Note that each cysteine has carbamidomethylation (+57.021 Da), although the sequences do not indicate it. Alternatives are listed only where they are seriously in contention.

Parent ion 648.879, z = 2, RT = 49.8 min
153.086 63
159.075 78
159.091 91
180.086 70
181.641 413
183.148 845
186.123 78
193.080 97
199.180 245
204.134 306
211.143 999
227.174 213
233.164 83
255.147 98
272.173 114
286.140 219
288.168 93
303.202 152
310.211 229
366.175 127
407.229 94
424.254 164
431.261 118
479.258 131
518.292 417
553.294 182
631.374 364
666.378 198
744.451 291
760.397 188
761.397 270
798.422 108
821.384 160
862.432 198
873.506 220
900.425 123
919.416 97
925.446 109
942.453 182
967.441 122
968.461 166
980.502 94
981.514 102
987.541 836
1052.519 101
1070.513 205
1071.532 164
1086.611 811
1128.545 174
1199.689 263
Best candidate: PLVNELISQVGK
Confidence: 99%
Elemental formula: C58H101N15O18
Theoretical neutral mass: 1295.7449 Da
Share of listed intensity explained: 62%
Bonds covered: 10 of 11
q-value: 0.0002
Protein match: Pyrroline-5-carboxylate reductase (PRO3, P32263)
Observed mass: 1295.743 Da
Fragment annotation: 183.148 -> a2, 186.123 -> y2-H2O, 199.180 -> int LI-CO, 204.134 -> y2, 211.143 -> b2, 227.174 -> int LI, 303.202 -> y3, 310.211 -> b3, 407.229 -> b4-NH3, 424.254 -> b4, 431.261 -> y4, 518.292 -> y5, 553.294 -> b5, 631.374 -> y6, 666.378 -> b6, 744.451 -> y7, 873.506 -> y8, 987.541 -> y9, 1086.611 -> y10, 1199.689 -> y11

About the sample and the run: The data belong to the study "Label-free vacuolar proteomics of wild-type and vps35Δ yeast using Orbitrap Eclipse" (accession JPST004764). Sample: Saccharomyces cerevisiae. The sample: strain: BY4741; material: isolated vacuoles; genotype: wild type; time: stationary phase. Enzyme: trypsin. Precursors were fragmented using HCD; instrument: Orbitrap Eclipse.